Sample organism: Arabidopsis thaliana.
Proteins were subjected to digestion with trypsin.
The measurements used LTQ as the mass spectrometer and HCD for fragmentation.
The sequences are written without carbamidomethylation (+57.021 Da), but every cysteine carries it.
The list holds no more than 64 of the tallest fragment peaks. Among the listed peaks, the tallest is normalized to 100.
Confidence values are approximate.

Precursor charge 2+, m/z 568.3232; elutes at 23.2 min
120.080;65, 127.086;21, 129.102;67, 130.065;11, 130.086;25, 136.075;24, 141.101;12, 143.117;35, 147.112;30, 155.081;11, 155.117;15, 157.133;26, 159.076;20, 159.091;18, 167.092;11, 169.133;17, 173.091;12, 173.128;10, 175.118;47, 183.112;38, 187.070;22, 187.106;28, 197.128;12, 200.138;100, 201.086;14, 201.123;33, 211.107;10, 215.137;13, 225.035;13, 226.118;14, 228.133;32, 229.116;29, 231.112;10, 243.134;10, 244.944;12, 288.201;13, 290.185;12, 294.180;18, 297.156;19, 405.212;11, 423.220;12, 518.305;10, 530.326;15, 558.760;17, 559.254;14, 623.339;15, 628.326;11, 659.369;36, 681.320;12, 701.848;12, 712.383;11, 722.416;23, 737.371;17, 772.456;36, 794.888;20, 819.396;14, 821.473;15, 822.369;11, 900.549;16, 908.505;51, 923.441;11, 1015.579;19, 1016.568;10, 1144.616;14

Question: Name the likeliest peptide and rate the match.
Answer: NLSVVTVEFK
ID confidence: high

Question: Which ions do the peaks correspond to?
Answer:
147.112 y1
294.180 y2
423.220 y3
623.339 y5
821.473 y7
908.505 y8
228.133 b2
129.102 y1-H2O
130.086 y1-NH3
405.212 y3-H2O
211.107 b2-NH3
297.156 b3-H2O
200.138 a2
120.080 immonium F

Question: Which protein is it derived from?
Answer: (thale cress) hypothetical protein (AT9943_LOCUS14189, A0A7G2EWN0), residues 156 to 165; the same sequence is also encoded elsewhere (other genes: 2).

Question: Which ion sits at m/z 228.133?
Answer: The peak at m/z 228.133 is the ion b2, which here means the first 2 residues (NL), charge 1+.

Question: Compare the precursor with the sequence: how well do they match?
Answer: Calculated m/z: 568.3215; error: +3.0 ppm.

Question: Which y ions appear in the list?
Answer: y1, y2, y3, y5, y7 and y8.